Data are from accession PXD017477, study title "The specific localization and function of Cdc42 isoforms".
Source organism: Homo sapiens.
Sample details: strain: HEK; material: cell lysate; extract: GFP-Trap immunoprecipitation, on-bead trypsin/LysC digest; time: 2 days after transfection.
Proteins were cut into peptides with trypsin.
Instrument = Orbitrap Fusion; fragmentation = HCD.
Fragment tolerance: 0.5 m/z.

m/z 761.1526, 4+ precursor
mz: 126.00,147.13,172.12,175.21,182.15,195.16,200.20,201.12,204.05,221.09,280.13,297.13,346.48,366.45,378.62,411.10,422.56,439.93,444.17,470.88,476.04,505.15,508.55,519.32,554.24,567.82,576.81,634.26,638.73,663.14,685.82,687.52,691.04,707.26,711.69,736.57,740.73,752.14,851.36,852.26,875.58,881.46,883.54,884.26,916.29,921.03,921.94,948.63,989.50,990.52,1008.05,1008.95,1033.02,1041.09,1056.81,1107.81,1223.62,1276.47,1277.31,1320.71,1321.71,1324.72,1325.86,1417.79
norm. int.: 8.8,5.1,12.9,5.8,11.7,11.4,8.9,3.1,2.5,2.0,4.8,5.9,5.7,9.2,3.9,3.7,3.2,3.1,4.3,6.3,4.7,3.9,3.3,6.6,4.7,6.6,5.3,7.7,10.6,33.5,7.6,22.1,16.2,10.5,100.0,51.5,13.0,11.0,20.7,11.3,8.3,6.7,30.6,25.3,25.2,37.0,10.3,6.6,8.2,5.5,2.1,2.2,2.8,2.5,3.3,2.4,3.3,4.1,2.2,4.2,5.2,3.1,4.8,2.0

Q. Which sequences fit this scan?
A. QAPPPPPPSRGGPPPPPPPPHNSGPPPPPAR
Confidence in the match: near certain

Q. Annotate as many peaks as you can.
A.
175.21,y(1)
634.26,y(6)
366.45,y(7)++
875.58,y(9)
989.50,y(10)
1223.62,y(12)
1320.71,y(13)
1417.79,y(14)
1276.47,y(26)++
1324.72,y(27)++
883.54,y(27)+++
916.29,y(28)+++
200.20,b(2)
297.13,b(3)
752.14,b(23)+++
519.32,y(5)-H2O
182.15,b(2)-H2O
280.13,b(3)-NH3
172.12,a(2) or y(3)++
707.26,b(15)-H2O++ or b(15)-NH3++
851.36,y(26)+++ or b(9)-H2O
990.52,y(10) 13C

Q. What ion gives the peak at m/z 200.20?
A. The peak at m/z 200.20 is assigned to b(2), which represents the first 2 residues (QA), charge 1+.

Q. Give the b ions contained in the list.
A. b2, b3 and b23.

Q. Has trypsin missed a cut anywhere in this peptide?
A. The chain stayed uncut after R10, which makes 1.